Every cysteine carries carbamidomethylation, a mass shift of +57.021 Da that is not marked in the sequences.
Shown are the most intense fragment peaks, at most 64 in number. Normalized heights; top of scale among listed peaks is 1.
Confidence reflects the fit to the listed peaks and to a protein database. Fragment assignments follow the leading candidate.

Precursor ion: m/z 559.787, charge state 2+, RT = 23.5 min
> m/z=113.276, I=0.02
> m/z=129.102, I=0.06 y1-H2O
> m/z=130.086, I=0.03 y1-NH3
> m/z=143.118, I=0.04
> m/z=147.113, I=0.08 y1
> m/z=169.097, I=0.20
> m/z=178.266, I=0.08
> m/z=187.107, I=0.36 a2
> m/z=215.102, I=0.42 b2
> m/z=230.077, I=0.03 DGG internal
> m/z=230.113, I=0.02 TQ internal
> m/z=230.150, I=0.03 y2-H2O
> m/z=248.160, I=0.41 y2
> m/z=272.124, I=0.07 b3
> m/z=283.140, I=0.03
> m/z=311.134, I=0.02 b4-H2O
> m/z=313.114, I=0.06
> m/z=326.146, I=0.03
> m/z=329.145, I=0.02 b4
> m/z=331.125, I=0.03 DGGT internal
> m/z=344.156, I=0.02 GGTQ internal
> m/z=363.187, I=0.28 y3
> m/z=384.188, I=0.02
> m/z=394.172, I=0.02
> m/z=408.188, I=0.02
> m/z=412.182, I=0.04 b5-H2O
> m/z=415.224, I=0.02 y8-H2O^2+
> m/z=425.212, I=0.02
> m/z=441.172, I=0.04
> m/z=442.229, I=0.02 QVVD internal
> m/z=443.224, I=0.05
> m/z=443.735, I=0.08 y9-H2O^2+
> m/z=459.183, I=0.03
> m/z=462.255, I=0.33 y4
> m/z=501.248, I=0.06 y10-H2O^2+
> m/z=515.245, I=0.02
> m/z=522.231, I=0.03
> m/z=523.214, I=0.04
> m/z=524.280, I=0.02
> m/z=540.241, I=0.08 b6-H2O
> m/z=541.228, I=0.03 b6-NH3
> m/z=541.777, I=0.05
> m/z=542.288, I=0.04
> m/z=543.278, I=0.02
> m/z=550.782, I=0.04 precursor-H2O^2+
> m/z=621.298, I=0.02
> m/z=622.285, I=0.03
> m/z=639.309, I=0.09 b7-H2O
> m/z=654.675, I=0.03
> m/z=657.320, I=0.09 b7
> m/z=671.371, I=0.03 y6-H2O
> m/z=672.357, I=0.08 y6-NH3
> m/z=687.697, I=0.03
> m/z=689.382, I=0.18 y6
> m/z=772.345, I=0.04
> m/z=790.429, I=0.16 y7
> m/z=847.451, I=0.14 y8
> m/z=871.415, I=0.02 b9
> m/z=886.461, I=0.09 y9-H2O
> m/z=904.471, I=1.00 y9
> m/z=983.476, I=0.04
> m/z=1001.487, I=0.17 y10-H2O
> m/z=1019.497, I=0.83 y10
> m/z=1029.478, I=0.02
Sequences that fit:
1. VDGGTQVVDTK - almost certain, 99%
Theoretical neutral mass: 1117.5615 Da; Matched intensity: 83%; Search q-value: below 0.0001; Precursor neutral mass: 1117.559 Da

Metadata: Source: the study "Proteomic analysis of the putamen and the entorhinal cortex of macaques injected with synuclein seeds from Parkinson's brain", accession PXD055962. Recorded for this sample: organism: Papio (baboon). Digestion was done with trypsin. Peptides were fragmented with HCD and the spectra were recorded on Orbitrap Fusion Lumos.